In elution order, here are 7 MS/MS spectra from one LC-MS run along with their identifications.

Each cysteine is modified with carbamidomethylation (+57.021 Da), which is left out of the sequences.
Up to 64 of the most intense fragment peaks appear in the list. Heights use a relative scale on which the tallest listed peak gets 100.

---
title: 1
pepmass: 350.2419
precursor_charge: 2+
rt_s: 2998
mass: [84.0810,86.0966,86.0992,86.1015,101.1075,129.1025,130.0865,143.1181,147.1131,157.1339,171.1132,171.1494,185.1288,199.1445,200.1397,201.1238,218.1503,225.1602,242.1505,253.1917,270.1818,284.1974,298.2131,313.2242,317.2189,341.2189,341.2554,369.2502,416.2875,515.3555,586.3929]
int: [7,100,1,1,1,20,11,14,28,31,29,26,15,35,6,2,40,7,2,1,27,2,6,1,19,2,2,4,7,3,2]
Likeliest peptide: LAVVVAK
Confidence: almost certain, 99%
Fragment annotation: 147.1131 = y1; 218.1503 = y2; 317.2189 = y3; 416.2875 = y4; 515.3555 = y5; 586.3929 = y6; 185.1288 = b2; 284.1974 = b3; 129.1025 = y1-H2O; 130.0865 = y1-NH3; 200.1397 = y2-H2O; 201.1238 = y2-NH3; 157.1339 = a2; 143.1181 = int. AV-CO; 171.1132 = int. AV; 171.1494 = int. VV-CO; 199.1445 = int. VV; 270.1818 = int. AVV; 298.2131 = int. VVV; 369.2502 = int. AVVV; 84.0810 = immonium K-NH3; 86.0966 = immonium L/I; 101.1075 = immonium K

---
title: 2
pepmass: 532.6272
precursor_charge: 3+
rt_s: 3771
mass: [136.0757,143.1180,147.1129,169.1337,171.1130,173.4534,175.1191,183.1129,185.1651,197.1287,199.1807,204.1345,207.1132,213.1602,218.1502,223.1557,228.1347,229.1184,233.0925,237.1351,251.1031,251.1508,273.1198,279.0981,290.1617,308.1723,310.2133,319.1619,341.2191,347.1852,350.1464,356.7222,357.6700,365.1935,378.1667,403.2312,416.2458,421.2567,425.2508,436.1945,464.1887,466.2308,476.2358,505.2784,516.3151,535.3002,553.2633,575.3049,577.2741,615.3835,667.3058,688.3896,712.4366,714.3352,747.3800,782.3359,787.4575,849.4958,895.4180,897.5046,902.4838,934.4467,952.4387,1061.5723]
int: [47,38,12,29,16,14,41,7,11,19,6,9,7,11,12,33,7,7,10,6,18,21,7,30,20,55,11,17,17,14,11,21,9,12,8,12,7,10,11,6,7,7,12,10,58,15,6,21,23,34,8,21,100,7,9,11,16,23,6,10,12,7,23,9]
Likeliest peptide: AVHINPDHPVLIDR
Confidence: almost certain, 99%
Fragment annotation: 175.1191 = y1; 403.2312 = y3; 516.3151 = y4; 615.3835 = y5; 712.4366 = y6; 356.7222 = y6 2+; 849.4958 = y7; 425.2508 = y7 2+; 1061.5723 = y9; 171.1130 = b2; 308.1723 = b3; 421.2567 = b4; 535.3002 = b5; 747.3800 = b7; 273.1198 = y2-NH3; 416.2458 = y7-H2O 2+; 290.1617 = b3-H2O; 143.1180 = a2; 169.1337 = int. PV-CO; 185.1651 = int. VL-CO; 197.1287 = int. PV; 213.1602 = int. VL; 223.1557 = int. HI-CO; 228.1347 = int. IN; 229.1184 = int. ID; 237.1351 = int. VH; 251.1508 = int. HI; 310.2133 = int. PVL; 350.1464 = int. PDH; 365.1935 = int. HIN; 464.1887 = int. NPDH

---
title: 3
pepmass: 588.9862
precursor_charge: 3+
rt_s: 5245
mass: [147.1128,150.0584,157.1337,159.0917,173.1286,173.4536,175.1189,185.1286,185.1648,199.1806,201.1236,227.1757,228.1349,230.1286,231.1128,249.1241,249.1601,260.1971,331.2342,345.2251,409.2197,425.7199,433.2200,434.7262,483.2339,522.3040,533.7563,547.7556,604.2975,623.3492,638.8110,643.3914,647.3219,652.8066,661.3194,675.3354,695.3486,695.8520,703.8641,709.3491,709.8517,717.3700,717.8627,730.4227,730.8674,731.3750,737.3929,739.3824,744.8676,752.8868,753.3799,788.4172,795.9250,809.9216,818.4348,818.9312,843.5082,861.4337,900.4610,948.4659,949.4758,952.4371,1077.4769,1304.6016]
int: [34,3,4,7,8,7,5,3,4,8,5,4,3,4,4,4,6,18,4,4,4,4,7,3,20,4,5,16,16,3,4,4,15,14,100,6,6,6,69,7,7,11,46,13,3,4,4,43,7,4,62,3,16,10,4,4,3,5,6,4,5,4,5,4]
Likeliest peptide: RFEFNRDELNLALK
Confidence: almost certain, 99%
Fragment annotation: 147.1128 = y1; 260.1971 = y2; 331.2342 = y3; 433.2200 = b3; 425.7199 = b6 2+; 483.2339 = b7 2+; 547.7556 = b8 2+; 604.2975 = b9 2+; 661.3194 = b10 2+; 717.8627 = b11 2+; 753.3799 = b12 2+; 809.9216 = b13 2+; 795.9250 = y13-H2O 2+; 1077.4769 = b8-NH3; 1304.6016 = b10-NH3; 652.8066 = b10-NH3 2+; 709.3491 = b11-NH3 2+; 744.8676 = b12-NH3 2+; 157.1337 = int. LA-CO; 185.1286 = int. LA; 228.1349 = int. LN; 709.8517 = b11-NH3 2+ M+1

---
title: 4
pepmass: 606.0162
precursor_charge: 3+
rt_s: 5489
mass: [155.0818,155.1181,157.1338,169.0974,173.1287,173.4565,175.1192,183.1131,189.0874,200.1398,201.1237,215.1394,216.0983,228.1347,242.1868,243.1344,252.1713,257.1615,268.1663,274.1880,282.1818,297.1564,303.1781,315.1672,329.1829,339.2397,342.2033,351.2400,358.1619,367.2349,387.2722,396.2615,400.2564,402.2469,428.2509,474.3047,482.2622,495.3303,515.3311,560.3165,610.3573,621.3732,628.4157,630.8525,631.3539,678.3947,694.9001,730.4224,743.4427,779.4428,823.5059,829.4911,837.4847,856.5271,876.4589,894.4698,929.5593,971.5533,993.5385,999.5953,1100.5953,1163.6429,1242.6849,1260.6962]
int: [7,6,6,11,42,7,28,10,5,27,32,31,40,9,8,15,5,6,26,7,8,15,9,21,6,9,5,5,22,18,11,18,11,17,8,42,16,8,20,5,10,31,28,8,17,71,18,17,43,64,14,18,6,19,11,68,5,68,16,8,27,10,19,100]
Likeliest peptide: VTNIKPGLVDTGFSLVR
Confidence: almost certain, 99%
Fragment annotation: 175.1192 = y1; 274.1880 = y2; 387.2722 = y3; 474.3047 = y4; 621.3732 = y5; 678.3947 = y6; 779.4428 = y7; 894.4698 = y8; 993.5385 = y9; 1163.6429 = y11; 1260.6962 = y12; 630.8525 = y12 2+; 694.9001 = y13 2+; 201.1237 = b2; 315.1672 = b3; 428.2509 = b4; 823.5059 = b8; 257.1615 = y2-NH3; 876.4589 = y8-H2O; 1242.6849 = y12-H2O; 183.1131 = b2-H2O; 297.1564 = b3-H2O; 173.1287 = a2; 400.2564 = a4; 155.0818 = int. PG; 200.1398 = int. NI-CO; 216.0983 = int. TN; 228.1347 = int. NI; 242.1868 = int. IK; 268.1663 = int. PGL; 329.1829 = int. TNI; 339.2397 = int. IKP; 367.2349 = int. PGLV; 396.2615 = int. IKPG; 482.2622 = int. PGLVD

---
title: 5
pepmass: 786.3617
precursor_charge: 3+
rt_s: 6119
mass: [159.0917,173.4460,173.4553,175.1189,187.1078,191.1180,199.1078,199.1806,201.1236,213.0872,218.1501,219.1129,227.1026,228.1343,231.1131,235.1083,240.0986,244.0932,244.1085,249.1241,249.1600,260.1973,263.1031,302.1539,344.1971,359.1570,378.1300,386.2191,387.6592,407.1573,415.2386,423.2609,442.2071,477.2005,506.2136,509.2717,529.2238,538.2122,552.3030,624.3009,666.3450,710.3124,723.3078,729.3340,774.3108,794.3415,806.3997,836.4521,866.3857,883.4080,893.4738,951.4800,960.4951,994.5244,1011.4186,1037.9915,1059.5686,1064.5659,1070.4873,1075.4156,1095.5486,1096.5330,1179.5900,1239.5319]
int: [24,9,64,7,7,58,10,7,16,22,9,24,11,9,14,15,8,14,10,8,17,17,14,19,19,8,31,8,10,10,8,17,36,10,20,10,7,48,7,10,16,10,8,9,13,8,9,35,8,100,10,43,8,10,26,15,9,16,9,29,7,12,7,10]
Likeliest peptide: FAPEM(ox)REDWDIDGLNEYLK
Confidence: almost certain, 98%
Fragment annotation: 260.1973 = y2; 423.2609 = y3; 552.3030 = y4; 666.3450 = y5; 836.4521 = y7; 951.4800 = y8; 1064.5659 = y9; 1179.5900 = y10; 219.1129 = b2; 191.1180 = a2; 407.1573 = int. NEY; 774.3108 = int. PEM(ox)RED; 159.0917 = immonium W

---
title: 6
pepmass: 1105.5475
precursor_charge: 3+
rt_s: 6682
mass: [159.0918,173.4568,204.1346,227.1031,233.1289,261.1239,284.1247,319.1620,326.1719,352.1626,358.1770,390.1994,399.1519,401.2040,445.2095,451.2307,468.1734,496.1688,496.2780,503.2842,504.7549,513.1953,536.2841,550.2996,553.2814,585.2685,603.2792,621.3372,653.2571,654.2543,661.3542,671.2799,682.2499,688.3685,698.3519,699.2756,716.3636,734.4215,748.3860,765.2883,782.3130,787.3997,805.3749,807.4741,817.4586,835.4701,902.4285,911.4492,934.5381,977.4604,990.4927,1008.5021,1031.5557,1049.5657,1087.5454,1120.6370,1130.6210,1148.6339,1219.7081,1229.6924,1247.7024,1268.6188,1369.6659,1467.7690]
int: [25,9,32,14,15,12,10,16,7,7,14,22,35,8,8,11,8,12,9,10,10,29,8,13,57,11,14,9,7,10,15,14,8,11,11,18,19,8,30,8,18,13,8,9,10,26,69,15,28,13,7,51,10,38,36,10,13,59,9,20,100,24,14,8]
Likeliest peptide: ETLGILAHVDVVPEGDNWTYPPYSGTIADGK
Confidence: almost certain, 99%
Fragment annotation: 204.1346 = y2; 319.1620 = y3; 390.1994 = y4; 503.2842 = y5; 661.3542 = y7; 748.3860 = y8; 911.4492 = y9; 1008.5021 = y10; 504.7549 = y10 2+; 553.2814 = y11 2+; 1268.6188 = y12; 1369.6659 = y13; 401.2040 = b4; 835.4701 = b8; 934.5381 = b9; 1049.5657 = b10; 1148.6339 = b11; 1247.7024 = b12; 990.4927 = y10-H2O; 1087.5454 = y11-H2O; 326.1719 = b3-H2O; 496.2780 = b5-H2O; 817.4586 = b8-H2O; 1031.5557 = b10-H2O; 1130.6210 = b11-H2O; 1229.6924 = b12-H2O; 807.4741 = a8; 1120.6370 = a11; 1219.7081 = a12; 227.1031 = int. PE; 233.1289 = int. YP-CO; 261.1239 = int. YP; 284.1247 = int. PEG; 352.1626 = int. HVD; 358.1770 = int. YPP; 399.1519 = int. PEGD; 445.2095 = int. PPYS; 451.2307 = int. HVDV; 513.1953 = int. PEGDN; 603.2792 = int. PPYSGT; 699.2756 = int. PEGDNW; 159.0918 = immonium W

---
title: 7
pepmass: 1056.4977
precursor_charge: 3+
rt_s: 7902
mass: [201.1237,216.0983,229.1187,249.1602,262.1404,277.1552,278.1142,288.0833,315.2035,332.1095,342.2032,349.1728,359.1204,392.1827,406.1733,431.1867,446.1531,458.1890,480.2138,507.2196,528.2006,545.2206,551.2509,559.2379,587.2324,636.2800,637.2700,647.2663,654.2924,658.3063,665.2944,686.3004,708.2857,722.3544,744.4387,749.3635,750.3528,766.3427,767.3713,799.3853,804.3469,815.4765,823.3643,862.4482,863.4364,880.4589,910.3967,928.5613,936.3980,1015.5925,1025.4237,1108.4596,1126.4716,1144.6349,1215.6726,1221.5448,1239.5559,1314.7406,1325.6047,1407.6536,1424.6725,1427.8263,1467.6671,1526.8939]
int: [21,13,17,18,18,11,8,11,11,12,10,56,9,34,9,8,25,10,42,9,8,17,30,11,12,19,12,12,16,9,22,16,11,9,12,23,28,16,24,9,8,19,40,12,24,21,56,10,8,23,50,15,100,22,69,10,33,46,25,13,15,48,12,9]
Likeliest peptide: AGYNTFLINSEDVYIDLLTDSGTNAMSDK
Confidence: almost certain, 99%
Fragment annotation: 262.1404 = y2; 349.1728 = y3; 480.2138 = y4; 551.2509 = y5; 665.2944 = y6; 766.3427 = y7; 823.3643 = y8; 910.3967 = y9; 1025.4237 = y10; 1126.4716 = y11; 1239.5559 = y12; 1467.6671 = y14; 406.1733 = b4; 507.2196 = b5; 654.2924 = b6; 767.3713 = b7; 880.4589 = b8; 1325.6047 = b12; 1424.6725 = b13; 1108.4596 = y11-H2O; 1221.5448 = y12-H2O; 636.2800 = b6-H2O; 637.2700 = b6-NH3; 749.3635 = b7-H2O; 750.3528 = b7-NH3; 862.4482 = b8-H2O; 863.4364 = b8-NH3; 1407.6536 = b13-NH3; 216.0983 = int. NT; 249.1602 = int. YI-CO; 277.1552 = int. YI; 278.1142 = int. YN; 332.1095 = int. SED; 342.2032 = int. IDL; 392.1827 = int. YID; 446.1531 = int. NSED
Apparently also in the isolation window: DLNGDAVLVAESIAAQIEKR, 2+, precursor 1056.57. Ions: 229.1187 = b2; 744.4387 = y6; 815.4765 = y7; 928.5613 = y8; 1015.5925 = y9; 1144.6349 = y10; 1215.6726 = y11; 1314.7406 = y12; 1427.8263 = y13; 1526.8939 = y14

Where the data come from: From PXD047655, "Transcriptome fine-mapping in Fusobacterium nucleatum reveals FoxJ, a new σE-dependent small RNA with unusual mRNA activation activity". The sample is from Fusobacterium nucleatum subsp. nucleatum ATCC 23726. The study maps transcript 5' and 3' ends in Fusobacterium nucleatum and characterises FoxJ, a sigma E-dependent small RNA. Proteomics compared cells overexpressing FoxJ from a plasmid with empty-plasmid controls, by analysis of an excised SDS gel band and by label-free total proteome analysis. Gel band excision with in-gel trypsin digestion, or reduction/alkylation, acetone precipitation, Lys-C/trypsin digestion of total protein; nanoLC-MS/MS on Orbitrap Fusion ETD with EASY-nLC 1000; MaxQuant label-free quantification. The sample: strain: ATCC 23726; material: cells; genome: NZ_CP028109.1. Protease used: trypsin. The mass spectrometer used was Orbitrap Fusion, with HCD as the fragmentation method.